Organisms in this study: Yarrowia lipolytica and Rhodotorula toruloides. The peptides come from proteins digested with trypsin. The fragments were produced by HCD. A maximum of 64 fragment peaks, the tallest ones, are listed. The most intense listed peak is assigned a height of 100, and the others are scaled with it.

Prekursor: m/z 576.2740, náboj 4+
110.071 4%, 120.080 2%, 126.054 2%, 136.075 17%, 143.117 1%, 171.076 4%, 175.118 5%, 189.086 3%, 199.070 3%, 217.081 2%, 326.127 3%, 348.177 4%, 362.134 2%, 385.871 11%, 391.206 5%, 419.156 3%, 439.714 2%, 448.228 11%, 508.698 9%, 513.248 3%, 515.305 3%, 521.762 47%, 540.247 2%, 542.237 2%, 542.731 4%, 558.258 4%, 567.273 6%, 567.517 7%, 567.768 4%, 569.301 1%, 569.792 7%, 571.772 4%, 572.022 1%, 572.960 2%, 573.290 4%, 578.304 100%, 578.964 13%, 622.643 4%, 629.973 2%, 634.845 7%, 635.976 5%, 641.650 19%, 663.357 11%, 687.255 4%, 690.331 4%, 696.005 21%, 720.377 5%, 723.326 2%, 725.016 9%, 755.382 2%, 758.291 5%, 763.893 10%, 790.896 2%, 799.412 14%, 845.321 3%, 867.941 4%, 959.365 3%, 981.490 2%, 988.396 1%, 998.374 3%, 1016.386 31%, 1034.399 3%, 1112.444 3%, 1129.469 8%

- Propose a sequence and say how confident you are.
  1. ESYGMHASNGILFNHESPRR, high, 99%

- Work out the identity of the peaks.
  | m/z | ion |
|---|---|
| 175.118 | y_1 |
| 515.305 | y_4 |
| 391.206 | y_6^2 |
| 448.228 | y_7^2 |
| 521.762 | y_8^2 |
| 348.177 | y_8^3 |
| 578.304 | y_9^2 |
| 385.871 | y_9^3 |
| 634.845 | y_10^2 |
| 663.357 | y_11^2 |
| 720.377 | y_12^2 |
| 763.893 | y_13^2 |
| 799.412 | y_14^2 |
| 867.941 | y_15^2 |
| 578.964 | y_15^3 |
| 622.643 | y_16^3 |
| 641.650 | y_17^3 |
| 696.005 | y_18^3 |
| 725.016 | y_19^3 |
| 217.081 | b_2 |
| 1034.399 | b_10 |
| 439.714 | y_7-NH3^2 |
| 513.248 | y_8-NH3^2 |
| 569.301 | y_9-H2O^2 |
| 569.792 | y_9-NH3^2 |
| 755.382 | y_13-NH3^2 |
| 790.896 | y_14-NH3^2 |
| 199.070 | b_2-H2O |
| 362.134 | b_3-H2O |
| 419.156 | b_4-H2O |
| 687.255 | b_6-H2O |
| 758.291 | b_7-H2O |
| 845.321 | b_8-H2O |
| 959.365 | b_9-H2O |
| 1016.386 | b_10-H2O |
| 508.698 | b_10-H2O^2 |
| 1129.469 | b_11-H2O |
| 189.086 | a_2 |
| 571.772 | prec-H2O^4 |
| 572.022 | prec-NH3^4 |
| 326.127 | int GMH |
| 110.071 | immonium H |
| 120.080 | immonium F |
| 136.075 | immonium Y |

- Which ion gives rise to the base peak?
  It is y_9^2 at m/z 578.304: the last 9 residues (LFNHESPRR), charge 2+.

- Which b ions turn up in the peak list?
  b2 and b10.

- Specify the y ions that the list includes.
  y1, y4, y6, y7, y8, y9, y10, y11, y12, y13, y14, y15, y16, y17, y18 and y19.